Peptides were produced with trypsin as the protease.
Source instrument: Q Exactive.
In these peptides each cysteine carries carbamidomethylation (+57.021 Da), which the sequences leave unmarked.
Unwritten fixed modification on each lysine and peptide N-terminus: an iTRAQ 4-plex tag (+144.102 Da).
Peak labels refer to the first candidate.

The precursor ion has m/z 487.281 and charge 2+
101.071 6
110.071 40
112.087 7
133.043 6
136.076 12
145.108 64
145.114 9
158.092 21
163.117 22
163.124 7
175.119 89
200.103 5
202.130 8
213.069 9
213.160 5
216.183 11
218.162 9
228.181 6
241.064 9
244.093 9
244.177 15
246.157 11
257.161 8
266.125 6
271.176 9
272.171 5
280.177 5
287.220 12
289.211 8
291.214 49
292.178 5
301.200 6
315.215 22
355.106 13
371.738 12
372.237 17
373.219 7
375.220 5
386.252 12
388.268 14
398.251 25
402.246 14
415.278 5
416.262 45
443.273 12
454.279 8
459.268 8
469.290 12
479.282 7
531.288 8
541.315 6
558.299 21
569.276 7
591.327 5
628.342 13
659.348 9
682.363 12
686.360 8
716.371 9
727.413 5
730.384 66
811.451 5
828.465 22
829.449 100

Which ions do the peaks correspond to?
175.119 y1 +R, 416.262 y3 +QL, 531.288 y4 +D, 659.348 y5 +Q, 730.384 y6 +A, 244.177 b1 +V, 315.215 b2 +A, 443.273 b3 +Q, 558.299 b4 +D, 686.360 b5 +Q, 158.092 y1-NH3, 271.176 y2-NH3, 398.251 y3-H2O, 216.183 a1, 287.220 a2, 415.278 a3, 101.071 imm(Q), 112.087 imm(R-NH3), 145.108 whole tag

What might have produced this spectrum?
1. VAQDQLR (confidence 0.99)

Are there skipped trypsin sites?
No, none.

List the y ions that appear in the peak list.
y1, y3, y4, y5 and y6.